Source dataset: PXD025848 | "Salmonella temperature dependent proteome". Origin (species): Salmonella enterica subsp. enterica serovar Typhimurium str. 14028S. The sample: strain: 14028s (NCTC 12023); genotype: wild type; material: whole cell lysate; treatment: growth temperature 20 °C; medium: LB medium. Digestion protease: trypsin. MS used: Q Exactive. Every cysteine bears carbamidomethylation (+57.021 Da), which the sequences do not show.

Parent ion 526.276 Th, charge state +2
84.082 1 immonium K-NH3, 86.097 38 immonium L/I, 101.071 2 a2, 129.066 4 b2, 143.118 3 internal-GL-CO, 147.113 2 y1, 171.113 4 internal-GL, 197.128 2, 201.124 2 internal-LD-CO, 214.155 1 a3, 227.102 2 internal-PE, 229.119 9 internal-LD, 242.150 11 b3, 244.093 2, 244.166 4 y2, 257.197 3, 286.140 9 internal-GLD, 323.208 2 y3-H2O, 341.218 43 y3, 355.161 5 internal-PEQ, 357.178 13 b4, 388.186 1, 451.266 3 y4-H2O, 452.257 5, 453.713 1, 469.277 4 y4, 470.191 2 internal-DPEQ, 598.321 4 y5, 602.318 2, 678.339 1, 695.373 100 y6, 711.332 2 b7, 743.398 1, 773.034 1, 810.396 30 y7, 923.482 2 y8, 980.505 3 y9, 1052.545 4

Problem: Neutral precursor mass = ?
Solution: 1050.537 Da [(m/z − 1.00728) × 2].

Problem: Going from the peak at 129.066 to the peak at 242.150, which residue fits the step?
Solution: The two peaks differ by 113.084; this matches leucine or isoleucine (L/I), residue mass 113.084.

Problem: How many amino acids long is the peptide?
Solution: The peptide is 10 residues long.

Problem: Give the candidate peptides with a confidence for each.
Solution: AGLDPEQPPK
Est. probability: 99%

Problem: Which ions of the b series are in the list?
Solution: b2, b3, b4 and b7.

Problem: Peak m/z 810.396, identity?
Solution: The signal at m/z 810.396 is annotated y7: the last 7 residues (DPEQPPK), charge 1+.

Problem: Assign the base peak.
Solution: The m/z 695.373 peak is y6, meaning the last 6 residues (PEQPPK), charge 1+.